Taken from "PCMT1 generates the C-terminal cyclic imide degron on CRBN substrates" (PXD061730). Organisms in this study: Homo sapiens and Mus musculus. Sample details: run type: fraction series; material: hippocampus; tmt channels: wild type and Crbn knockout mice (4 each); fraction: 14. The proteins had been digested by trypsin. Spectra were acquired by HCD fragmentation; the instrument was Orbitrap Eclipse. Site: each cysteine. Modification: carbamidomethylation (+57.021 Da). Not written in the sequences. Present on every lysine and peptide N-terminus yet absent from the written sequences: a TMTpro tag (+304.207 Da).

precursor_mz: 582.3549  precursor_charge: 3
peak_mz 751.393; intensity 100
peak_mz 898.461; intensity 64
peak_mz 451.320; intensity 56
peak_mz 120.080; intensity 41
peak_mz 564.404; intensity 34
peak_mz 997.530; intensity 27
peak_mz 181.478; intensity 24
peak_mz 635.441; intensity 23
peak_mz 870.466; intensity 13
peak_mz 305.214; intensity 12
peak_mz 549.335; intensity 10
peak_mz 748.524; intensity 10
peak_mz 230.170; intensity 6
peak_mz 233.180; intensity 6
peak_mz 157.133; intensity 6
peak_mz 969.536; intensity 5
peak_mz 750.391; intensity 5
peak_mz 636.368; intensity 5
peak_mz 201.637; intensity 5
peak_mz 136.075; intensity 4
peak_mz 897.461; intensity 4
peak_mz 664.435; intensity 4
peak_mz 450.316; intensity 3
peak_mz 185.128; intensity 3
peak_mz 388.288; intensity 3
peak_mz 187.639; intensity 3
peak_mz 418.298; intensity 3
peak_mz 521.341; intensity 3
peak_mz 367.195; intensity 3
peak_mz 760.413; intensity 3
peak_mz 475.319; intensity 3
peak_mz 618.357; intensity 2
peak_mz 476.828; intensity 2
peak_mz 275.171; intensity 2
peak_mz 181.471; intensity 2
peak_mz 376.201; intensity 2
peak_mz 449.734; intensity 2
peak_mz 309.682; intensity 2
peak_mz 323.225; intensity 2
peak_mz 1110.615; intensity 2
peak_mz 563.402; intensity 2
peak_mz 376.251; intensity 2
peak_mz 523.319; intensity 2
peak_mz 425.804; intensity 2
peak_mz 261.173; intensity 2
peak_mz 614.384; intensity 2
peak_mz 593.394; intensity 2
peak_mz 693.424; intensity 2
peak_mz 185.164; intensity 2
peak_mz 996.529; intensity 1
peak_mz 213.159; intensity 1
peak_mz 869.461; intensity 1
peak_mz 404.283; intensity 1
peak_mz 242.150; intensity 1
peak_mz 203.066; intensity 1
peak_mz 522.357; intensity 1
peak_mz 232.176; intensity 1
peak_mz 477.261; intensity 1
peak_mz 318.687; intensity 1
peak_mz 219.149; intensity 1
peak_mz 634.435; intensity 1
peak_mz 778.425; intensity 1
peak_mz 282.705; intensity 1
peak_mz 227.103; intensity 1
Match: PFSDFVLALK - confident, 99%
Modified residues: only the fixed ones; Elemental formula: C72[13C]14H135N13[15N]4O20; Taxon: Mus musculus; Residues the ladder does not order: P1-F2
Matched peaks: 120.08: immonium F, 157.13: int LA-28, 185.13: int LA, 185.16: int VL-28, 203.07: int SD, 213.16: int VL, 282.71: y2^2+, 305.21: cleaved tag, 451.32: y1, 521.34: a2, 549.34: b2, 564.40: y2, 618.36: b3-18, 635.44: y3, 636.37: b3, 748.52: y4, 751.39: b4, 870.47: a5, 898.46: b5, 969.54: a6, 997.53: b6, 1110.62: b7